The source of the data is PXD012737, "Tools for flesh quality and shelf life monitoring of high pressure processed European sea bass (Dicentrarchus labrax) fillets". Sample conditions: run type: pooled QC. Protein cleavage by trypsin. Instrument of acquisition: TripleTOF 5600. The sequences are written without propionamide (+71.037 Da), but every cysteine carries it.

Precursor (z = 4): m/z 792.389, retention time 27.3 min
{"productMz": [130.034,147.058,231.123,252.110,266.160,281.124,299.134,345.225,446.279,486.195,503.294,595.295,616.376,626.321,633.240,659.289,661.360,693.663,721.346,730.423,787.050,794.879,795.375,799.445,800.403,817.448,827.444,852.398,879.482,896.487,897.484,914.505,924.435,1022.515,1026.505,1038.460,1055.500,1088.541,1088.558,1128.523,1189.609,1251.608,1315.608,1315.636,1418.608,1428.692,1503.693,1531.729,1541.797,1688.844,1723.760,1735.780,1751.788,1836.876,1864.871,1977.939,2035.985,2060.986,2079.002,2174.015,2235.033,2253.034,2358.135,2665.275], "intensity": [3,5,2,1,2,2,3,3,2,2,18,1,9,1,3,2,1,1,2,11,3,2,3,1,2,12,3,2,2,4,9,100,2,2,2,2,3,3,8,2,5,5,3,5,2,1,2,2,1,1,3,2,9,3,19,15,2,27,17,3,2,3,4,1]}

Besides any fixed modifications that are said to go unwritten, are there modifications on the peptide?
No modification to report.

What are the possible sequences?
- KHNHGFMWNEHLGYILTCPSNLGTGLR (prob. 99%)

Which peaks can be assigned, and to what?
y3: 345.225
y4: 446.279
y5: 503.294
y6: 616.376
y7: 730.423
y8: 817.448
y9: 914.505
y10: 1088.558
y11: 1189.609
y11^2+: 595.295
b2: 266.160
b6: 721.346
b7: 852.398
b8: 1038.460
b11: 1418.608
b12: 1531.729
b13^2+: 794.879
b14: 1751.788
b15: 1864.871
b16: 1977.939
b17: 2079.002
b17^3+: 693.663
b18: 2253.034
y8-18: 799.445
y9-18: 896.487
y9-17: 897.484
b15-17^2+: 924.435
b17-18: 2060.986
b18-18: 2235.033
a15: 1836.876
int. HN: 252.110
int. PSN-18: 281.124
int. PSN: 299.134
b13^2+ isotope: 795.375

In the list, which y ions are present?
y3, y4, y5, y6, y7, y8, y9, y10 and y11.

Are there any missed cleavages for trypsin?
1, after K1.

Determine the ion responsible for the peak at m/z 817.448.
That's y8 at m/z 817.448, in other words the last 8 residues (SNLGTGLR), charge 1+.

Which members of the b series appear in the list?
b2, b6, b7, b8, b11, b12, b13, b14, b15, b16, b17 and b18.